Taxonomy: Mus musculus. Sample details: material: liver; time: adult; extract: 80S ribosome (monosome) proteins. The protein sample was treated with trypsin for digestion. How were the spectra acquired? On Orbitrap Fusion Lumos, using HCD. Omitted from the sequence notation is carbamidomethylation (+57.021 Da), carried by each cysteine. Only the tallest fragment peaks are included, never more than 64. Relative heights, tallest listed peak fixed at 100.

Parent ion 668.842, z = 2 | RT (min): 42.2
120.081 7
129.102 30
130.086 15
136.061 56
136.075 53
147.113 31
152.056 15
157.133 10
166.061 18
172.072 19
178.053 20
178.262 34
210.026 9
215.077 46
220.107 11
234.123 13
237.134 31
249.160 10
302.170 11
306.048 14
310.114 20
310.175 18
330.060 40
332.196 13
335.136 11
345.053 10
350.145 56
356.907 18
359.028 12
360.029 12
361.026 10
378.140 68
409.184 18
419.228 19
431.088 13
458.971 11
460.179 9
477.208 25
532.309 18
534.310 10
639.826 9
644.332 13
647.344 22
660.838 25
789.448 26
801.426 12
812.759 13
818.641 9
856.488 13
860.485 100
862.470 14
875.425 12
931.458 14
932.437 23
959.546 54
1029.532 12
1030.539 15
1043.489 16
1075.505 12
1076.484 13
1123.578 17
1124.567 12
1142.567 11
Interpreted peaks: y1-H2O = 129.10, y1-NH3 = 130.09, imm Y = 136.08, y1 = 147.11, b2 = 215.08, y3 = 332.20, a3 = 350.15, b3 = 378.14, y4 = 419.23, b4-NH3 = 460.18, b4 = 477.21, y5 = 532.31, y7 = 789.45, y8 = 860.49, y9 = 959.55
What it could be: {"[+43.0058]-GNYVAEKISGQK": "80%"}
Measured neutral mass: 1335.669 Da